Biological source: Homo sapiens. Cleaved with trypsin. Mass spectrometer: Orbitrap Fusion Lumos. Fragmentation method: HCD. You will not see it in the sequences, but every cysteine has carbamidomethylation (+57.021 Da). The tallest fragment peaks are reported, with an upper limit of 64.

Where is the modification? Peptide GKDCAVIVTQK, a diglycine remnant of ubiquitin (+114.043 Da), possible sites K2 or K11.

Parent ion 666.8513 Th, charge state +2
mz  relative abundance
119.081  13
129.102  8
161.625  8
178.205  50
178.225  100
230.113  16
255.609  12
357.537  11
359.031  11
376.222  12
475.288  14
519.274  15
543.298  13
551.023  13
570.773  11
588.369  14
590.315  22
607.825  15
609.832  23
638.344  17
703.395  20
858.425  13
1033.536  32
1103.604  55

On the basis of y(4) at 475.288, y(5) at 588.369 and y(9) at 1033.536, the site that fits is K2, not K11. The modification sits at K2, so the peptide is GK[+114.0429]DCAVIVTQK.

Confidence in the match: 99%
Ion assignments:
  1033.536 y(9)
  638.344 y(10)^2
  475.288 y(4)
  588.369 y(5)
  858.425 b(7)
  376.222 y(3)
  129.102 y(1)-18